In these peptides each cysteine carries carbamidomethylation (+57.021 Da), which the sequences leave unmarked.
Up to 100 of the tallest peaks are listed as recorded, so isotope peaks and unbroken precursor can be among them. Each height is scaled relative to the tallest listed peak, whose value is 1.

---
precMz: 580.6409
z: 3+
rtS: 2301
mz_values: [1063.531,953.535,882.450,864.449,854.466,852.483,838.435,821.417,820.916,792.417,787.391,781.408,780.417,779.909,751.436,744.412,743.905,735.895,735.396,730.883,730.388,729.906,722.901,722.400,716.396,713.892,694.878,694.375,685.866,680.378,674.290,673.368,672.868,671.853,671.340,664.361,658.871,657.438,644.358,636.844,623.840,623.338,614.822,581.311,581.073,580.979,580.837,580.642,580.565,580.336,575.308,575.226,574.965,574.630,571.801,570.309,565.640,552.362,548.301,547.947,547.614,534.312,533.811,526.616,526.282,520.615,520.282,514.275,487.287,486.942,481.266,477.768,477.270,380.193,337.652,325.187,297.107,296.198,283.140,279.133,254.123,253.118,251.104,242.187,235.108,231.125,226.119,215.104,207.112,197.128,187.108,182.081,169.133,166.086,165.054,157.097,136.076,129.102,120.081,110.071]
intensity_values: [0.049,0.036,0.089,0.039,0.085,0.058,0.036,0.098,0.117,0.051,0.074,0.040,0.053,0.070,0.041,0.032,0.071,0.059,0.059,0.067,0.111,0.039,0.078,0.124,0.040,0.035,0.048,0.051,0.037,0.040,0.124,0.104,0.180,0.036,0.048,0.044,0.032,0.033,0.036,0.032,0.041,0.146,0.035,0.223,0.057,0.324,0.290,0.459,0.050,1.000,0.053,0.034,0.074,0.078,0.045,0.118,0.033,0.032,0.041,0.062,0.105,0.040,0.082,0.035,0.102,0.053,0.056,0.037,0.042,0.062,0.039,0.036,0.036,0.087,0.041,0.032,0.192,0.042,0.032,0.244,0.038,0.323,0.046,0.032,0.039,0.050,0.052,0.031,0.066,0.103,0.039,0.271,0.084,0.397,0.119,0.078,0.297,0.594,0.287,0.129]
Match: VGNKCDLTTKKVVDY (confidence 90%)
Explained intensity: 46% | Cleavages seen: 12 of 14 | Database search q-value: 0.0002 | From protein: Ras-related protein Rab-1A (RAB1A, P62820) | Residues: 122-136 | Protein's organism: Homo sapiens | Residues whose order the peaks leave open: C5-D6, K11-V12
Fragment ions: 129.102: a2, 136.076: immonium Y, 157.097: b2, 182.081: y1, 187.108: int VD-CO, 215.104: int VD, 297.107: y2, 337.652: b6^2, 477.270: y8^2, 477.768: y8^2 13C, 533.811: y9^2, 534.312: y9^2 13C, 547.614: y14^3, 547.947: y14^3 13C, 574.630: p-H2O^3, 574.965: p-H2O^3 13C, 580.642: p^3, 580.979: p^3 13C, 581.311: p^3 13C2, 614.822: b11-NH3^2, 623.338: y5, 664.361: b12-NH3^2, 671.340: y11^2, 672.868: b12^2, 673.368: b12^2 13C, 674.290: b6, 713.892: b13-NH3^2, 722.400: b13^2, 722.901: b13^2 13C, 735.396: y12^2, 735.895: y12^2 13C, 751.436: y6, 779.909: b14^2, 780.417: b14^2 13C, 787.391: b7, 792.417: y13^2, 820.916: y14^2, 821.417: y14^2 13C, 852.483: y7, 953.535: y8

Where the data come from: Taxon: Homo sapiens. Recorded for this sample: material: prefrontal cortex, sarkosyl-insoluble filament extract; clinical group: FTLD-TDP type C; extract: sarkosyl-insoluble, chymotrypsin digest; fraction: 4. Digestion protease: chymotrypsin. Acquired on Q Exactive Plus with HCD.